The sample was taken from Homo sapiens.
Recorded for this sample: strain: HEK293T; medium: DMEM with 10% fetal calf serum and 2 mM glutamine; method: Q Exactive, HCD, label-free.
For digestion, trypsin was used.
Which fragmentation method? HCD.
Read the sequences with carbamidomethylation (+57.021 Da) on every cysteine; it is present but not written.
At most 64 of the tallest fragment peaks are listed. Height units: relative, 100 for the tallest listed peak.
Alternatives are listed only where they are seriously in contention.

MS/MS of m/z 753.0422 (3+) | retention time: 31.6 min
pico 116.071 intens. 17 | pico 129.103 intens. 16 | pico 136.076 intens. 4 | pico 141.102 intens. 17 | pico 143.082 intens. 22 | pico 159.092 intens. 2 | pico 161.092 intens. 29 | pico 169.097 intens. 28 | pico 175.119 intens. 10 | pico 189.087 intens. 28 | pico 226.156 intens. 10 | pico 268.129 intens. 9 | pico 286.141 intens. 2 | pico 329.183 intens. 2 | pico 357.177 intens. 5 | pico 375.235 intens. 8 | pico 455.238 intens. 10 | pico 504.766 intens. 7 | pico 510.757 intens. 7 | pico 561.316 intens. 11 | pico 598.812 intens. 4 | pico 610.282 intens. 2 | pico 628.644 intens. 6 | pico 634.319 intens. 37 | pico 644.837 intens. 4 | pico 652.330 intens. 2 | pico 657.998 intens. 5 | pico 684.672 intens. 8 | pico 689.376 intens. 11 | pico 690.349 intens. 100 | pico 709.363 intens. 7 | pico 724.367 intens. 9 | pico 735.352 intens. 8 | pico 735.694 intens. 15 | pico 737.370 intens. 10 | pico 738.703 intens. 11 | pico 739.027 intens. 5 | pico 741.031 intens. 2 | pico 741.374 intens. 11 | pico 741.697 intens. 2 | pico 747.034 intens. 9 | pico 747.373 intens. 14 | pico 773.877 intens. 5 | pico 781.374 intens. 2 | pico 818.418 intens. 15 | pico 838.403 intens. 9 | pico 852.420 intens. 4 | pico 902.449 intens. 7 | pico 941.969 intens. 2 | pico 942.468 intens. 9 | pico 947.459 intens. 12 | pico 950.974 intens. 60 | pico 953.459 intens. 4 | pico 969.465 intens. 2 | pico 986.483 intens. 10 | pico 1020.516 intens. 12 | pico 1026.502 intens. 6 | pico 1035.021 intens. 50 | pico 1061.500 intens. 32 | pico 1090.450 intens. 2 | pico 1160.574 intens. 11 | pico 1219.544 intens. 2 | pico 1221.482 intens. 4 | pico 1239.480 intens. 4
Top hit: STPAPKEEEKVNEEQWSLR
Estimated confidence: 99%
Chemical formula: C97H153N27O35
Precursor error: +1.1 ppm
Cleavages seen: 16 of 18
Taxon: Homo sapiens
Neutral mass: 2256.105 Da
Order not fixed by the main ion series: S1-T2, S17-L18
Fragment annotation: 175.12 is y1+ +R, 375.24 is y3+ +SL, 561.32 is y4+ +W, 689.38 is y5+ +Q, 818.42 is y6+ +E, 947.46 is y7+ +E, 1061.50 is y8+ +N, 1160.57 is y9+ +V, 644.84 is y10++ +K, 709.36 is y11++ +E, 773.88 is y12++ +E, 838.40 is y13++ +E, 902.45 is y14++ +K, 950.97 is y15++ +P, 986.48 is y16++ +A, 658.00 is y16+++, 1035.02 is y17++ +P, 690.35 is y17+++, 189.09 is b2+ +ST, 286.14 is b3+ +P, 357.18 is b4+ +A, 969.47 is b9+, 598.81 is b11++ +KV, 941.97 is y15-H2O++, 942.47 is y15-NH3++, 1026.50 is y17-NH3++, 268.13 is b3-H2O+, 161.09 is a2+, 329.18 is a4+, 747.03 is prec-H2O+++, 747.37 is prec-NH3+++, 141.10 is int(PA-CO), 169.10 is int(PA), 226.16 is int(PK), 652.33 is int(PAPKEE), 741.37 is int(PKEEEK), 159.09 is imm(W)